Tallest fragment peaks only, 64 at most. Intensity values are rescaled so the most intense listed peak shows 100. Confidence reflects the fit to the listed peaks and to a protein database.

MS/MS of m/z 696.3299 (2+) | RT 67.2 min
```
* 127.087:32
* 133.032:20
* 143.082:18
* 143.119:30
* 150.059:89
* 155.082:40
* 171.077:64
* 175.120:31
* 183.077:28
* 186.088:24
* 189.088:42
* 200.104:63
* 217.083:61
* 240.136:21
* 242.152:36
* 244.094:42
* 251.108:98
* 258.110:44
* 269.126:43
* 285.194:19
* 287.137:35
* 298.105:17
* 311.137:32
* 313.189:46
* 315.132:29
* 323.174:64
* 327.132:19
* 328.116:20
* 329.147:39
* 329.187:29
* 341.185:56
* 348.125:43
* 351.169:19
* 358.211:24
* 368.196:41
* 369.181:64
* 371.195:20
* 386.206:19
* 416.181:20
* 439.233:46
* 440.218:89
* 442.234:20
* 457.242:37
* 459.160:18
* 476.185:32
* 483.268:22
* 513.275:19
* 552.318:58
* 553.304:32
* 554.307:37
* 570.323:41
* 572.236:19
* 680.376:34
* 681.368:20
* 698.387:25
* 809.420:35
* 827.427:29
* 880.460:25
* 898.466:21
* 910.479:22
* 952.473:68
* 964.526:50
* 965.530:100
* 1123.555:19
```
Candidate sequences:
#1 QGTVALQEAQDTM	99%
PTMs: none
Elemental formula: C56H94N16O23S
Matched intensity: 63%
Backbone bonds with an ion: 10 of 12
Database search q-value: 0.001
Order not shown by the fragments: Q1-G2, Q10-D11
Matched peaks:
```
* 127.087:32 (none)
* 133.032:20 (none)
* 143.082:18 (none)
* 143.119:30 (none)
* 150.059:89 (y1)
* 155.082:40 (none)
* 171.077:64 (none)
* 175.120:31 (none)
* 183.077:28 (none)
* 186.088:24 (b2)
* 189.088:42 (internal-DT-CO)
* 200.104:63 (internal-AQ)
* 217.083:61 (internal-DT)
* 240.136:21 (none)
* 242.152:36 (internal-LQ)
* 244.094:42 (internal-QD)
* 251.108:98 (y2)
* 258.110:44 (internal-QE)
* 269.126:43 (b3-H2O)
* 285.194:19 (none)
* 287.137:35 (b3)
* 298.105:17 (none)
* 311.137:32 (internal-QEA-H2O)
* 313.189:46 (internal-ALQ)
* 315.132:29 (internal-AQD)
* 323.174:64 (none)
* 327.132:19 (none)
* 328.116:20 (none)
* 329.147:39 (internal-QEA)
* 329.187:29 (none)
* 341.185:56 (none)
* 348.125:43 (y3-H2O)
* 351.169:19 (none)
* 358.211:24 (a4)
* 368.196:41 (b4-H2O)
* 369.181:64 (b4-NH3)
* 371.195:20 (internal-LQE)
* 386.206:19 (b4)
* 416.181:20 (internal-AQDT)
* 439.233:46 (b5-H2O)
* 440.218:89 (b5-NH3)
* 442.234:20 (internal-ALQE)
* 457.242:37 (b5)
* 459.160:18 (none)
* 476.185:32 (y4-H2O)
* 483.268:22 (none)
* 513.275:19 (none)
* 552.318:58 (b6-H2O)
* 553.304:32 (b6-NH3)
* 554.307:37 (none)
* 570.323:41 (b6)
* 572.236:19 (none)
* 680.376:34 (b7-H2O)
* 681.368:20 (b7-NH3)
* 698.387:25 (b7)
* 809.420:35 (b8-H2O)
* 827.427:29 (b8)
* 880.460:25 (b9-H2O)
* 898.466:21 (b9)
* 910.479:22 (none)
* 952.473:68 (none)
* 964.526:50 (none)
* 965.530:100 (none)
* 1123.555:19 (b11-H2O)
```

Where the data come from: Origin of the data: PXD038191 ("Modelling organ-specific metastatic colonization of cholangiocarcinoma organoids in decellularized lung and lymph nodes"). The analysed material came from Homo sapiens. For digestion, trypsin was used. Fragmentation: HCD; instrument: Orbitrap Fusion Lumos.